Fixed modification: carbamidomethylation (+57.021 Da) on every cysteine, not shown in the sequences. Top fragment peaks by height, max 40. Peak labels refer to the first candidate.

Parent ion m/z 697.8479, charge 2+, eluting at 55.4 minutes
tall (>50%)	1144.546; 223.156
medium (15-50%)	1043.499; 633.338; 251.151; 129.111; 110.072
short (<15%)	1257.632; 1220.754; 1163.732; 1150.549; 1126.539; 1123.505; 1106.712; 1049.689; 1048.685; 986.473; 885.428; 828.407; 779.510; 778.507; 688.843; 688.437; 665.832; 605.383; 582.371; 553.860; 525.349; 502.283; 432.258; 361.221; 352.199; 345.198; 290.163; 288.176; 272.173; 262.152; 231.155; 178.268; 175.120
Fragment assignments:
110.07 → imm. H
175.12 → y1
223.16 → a2
251.15 → b2
272.17 → y2
352.20 → b3
502.28 → y4
688.84 → prec-H2O 2+
828.41 → y7
885.43 → y8
986.47 → y9
1043.50 → y10
1126.54 → y11-H2O
1144.55 → y11
1257.63 → y12
Proposed peptide: HITGTGPNDMVPR
Posterior probability: 99%
PTMs: none
Error: +2.9 ppm
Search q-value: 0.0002
Organism: Rhizobium etli
Precursor neutral mass: 1393.681 Da

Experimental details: organism=Rhizobium etli CFN 42. Experimental condition: strain: CFN42; material: bacteroids from root nodules; setting: symbiosis with Phaseolus vulgaris; time: 18 days post-inoculation. Peptides were generated by digestion with trypsin. MS/MS on LTQ, fragmentation by HCD.